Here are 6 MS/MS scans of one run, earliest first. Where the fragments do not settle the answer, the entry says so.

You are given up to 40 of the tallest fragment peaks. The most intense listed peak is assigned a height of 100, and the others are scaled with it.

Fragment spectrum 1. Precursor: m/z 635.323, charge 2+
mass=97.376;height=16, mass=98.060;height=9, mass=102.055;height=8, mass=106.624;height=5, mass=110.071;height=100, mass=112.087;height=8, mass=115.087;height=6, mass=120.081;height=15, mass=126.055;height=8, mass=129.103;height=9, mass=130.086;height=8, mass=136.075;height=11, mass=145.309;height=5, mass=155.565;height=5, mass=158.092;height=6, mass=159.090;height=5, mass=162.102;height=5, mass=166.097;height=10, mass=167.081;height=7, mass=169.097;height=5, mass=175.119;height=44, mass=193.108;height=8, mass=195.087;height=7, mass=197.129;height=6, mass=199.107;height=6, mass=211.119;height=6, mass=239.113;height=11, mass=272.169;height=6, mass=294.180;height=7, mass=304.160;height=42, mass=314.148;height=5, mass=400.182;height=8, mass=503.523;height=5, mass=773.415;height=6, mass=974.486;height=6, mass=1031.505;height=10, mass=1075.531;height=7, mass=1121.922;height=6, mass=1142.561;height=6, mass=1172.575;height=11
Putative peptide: PPTSNIALGDER 0.99
Mods: none
Formula: C53H88N16O20
Assignments:
175.119  y(1)
304.160  y(2)
773.415  y(7)
974.486  y(9)
1075.531  y(10)
1172.575  y(11)
158.092  y(1)-NH3
400.182  internal PTSN
102.055  immonium E
112.087  immonium R-NH3

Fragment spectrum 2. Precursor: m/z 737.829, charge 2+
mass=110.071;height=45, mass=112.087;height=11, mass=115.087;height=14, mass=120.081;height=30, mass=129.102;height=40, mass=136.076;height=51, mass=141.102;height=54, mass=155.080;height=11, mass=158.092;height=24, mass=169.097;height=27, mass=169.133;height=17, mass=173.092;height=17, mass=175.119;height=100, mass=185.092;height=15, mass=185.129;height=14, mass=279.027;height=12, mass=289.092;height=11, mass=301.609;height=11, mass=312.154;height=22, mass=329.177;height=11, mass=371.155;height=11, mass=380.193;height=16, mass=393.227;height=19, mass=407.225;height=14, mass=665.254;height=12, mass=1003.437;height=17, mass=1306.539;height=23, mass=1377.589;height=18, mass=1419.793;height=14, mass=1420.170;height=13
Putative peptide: PASDTYYMEIER 0.80 / other 0.20
Assignments:
175.119  y(1)
1003.437  y(7)
1306.539  y(10)
1377.589  y(11)
169.097  b(2)
371.155  b(4)
158.092  y(1)-NH3
141.102  a(2)
112.087  immonium R-NH3
136.076  immonium Y

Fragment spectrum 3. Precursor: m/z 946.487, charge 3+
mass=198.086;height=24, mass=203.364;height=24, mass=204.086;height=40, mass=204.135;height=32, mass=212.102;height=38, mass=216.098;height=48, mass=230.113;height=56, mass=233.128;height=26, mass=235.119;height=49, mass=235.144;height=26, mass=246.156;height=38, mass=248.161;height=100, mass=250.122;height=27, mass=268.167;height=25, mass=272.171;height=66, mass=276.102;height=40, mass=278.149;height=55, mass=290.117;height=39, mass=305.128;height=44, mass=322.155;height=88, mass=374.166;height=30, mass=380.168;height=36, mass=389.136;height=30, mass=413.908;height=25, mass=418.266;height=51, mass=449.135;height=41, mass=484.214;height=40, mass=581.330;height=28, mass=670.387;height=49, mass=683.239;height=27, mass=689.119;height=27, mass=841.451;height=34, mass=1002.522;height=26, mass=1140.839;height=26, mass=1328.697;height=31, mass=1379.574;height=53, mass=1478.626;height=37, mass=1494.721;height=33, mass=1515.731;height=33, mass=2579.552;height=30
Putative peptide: TGAGSGAM[Oxidation]ALQSVGTGGARPNAVEVYGLTK via the M+1 peak 0.60 / other 0.40
Assignments:
248.161  y(2)
418.266  y(4)
581.330  y(5)
1002.522  y(20)^2
230.113  b(3)
374.166  b(5)
212.102  b(3)-H2O
484.214  b(7)-H2O
198.086  internal AGS-H2O
216.098  internal AGS
276.102  internal GAM[Oxidation]
290.117  internal AM[Oxidation]A

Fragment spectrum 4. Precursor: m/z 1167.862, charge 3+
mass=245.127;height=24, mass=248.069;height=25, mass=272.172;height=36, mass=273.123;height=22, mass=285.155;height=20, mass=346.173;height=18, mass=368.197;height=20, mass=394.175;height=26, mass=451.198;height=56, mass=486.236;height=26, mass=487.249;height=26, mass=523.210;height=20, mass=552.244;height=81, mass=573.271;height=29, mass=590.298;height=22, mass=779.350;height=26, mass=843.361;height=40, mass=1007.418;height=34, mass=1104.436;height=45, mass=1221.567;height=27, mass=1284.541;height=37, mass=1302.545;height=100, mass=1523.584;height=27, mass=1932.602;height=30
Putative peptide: SPFTGTANC[Carbamidomethyl]AITFSC[Carbamidomethyl]GGTGLVVPTC[Carbamidomethyl]TGSFTGC[Carbamidomethyl]SK via the M+1 peak 0.60 / other 0.40
Assignments:
394.175  y(3)
451.198  y(4)
552.244  y(5)
843.361  y(8)
1104.436  y(10)
1302.545  y(12)
1007.418  b(10)
1221.567  b(12)
1284.541  y(12)-H2O
573.271  b(6)-H2O
245.127  internal PF
248.069  internal SC[Carbamidomethyl]
346.173  internal PFT

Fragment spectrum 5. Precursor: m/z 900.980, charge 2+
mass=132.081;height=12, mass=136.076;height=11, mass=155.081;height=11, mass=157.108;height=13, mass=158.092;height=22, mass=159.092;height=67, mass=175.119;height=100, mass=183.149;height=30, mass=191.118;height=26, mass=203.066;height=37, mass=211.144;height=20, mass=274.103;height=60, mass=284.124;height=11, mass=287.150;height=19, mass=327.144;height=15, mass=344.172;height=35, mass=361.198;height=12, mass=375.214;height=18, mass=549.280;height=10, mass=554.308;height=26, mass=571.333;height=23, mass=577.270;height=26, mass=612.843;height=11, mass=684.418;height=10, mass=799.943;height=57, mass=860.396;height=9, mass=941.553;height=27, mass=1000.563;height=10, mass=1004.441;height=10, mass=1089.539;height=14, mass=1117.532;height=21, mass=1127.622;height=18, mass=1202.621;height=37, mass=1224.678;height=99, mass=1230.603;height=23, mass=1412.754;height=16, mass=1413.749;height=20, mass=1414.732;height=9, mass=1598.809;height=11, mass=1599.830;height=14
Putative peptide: SDAFRPGEGSLLPLWR 0.99
Mods: none
Formula: C82H125N23O23
Assignments:
175.119  y(1)
361.198  y(2)
571.333  y(4)
684.418  y(5)
941.553  y(8)
1127.622  y(10)
1224.678  y(11)
612.843  y(11)^2
799.943  y(14)^2
203.066  b(2)
274.103  b(3)
577.270  b(5)
860.396  b(8)
1004.441  b(10)
1117.532  b(11)
1230.603  b(12)
157.108  y(1)-H2O
158.092  y(1)-NH3
344.172  y(2)-NH3
554.308  y(4)-NH3
549.280  a(5)
1202.621  a(12)
155.081  internal PG
183.149  internal LP-CO
211.144  internal LP
284.124  internal PGE
375.214  internal AFR
159.092  immonium W

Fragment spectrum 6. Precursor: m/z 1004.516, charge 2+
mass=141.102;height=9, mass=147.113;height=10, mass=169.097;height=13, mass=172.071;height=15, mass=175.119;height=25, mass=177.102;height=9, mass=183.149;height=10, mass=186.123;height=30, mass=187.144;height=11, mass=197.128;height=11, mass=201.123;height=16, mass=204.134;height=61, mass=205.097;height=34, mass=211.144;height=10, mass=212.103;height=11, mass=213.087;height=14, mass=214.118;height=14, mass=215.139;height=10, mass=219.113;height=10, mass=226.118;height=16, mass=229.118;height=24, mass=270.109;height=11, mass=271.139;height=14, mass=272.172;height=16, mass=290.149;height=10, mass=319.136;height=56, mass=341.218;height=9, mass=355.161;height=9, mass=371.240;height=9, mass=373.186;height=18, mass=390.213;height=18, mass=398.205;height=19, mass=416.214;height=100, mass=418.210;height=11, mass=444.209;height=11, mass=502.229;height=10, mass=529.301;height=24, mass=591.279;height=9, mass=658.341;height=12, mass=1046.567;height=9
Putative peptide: FGNVELSDVAAFVELPDGK via the M+1 peak 0.99
Mods: none
Formula: C91H139N21O30
Assignments:
147.113  y(1)
204.134  y(2)
416.214  y(4)
529.301  y(5)
658.341  y(6)
205.097  b(2)
319.136  b(3)
418.210  b(4)
186.123  y(2)-H2O
398.205  y(4)-H2O
177.102  a(2)
390.213  a(4)
172.071  internal GN
183.149  internal LP-CO
201.123  internal LS
211.144  internal LP
213.087  internal PD
214.118  internal NV
219.113  internal AF
229.118  internal VE
270.109  internal PDG
271.139  internal GNV
290.149  internal AAF

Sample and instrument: The material is from Chlamydomonas reinhardtii. Isolated cilia lysed in Tris/SDS buffer with sonication, 60 µg protein digested with trypsin and desalted; nano-LC on a 50 cm C18 column, Q Exactive HF, in-source collision-induced dissociation MS/MS for N-glycopeptide identification. Protein cleavage by trypsin. Fragmentation by HCD; spectra measured on Q Exactive HF.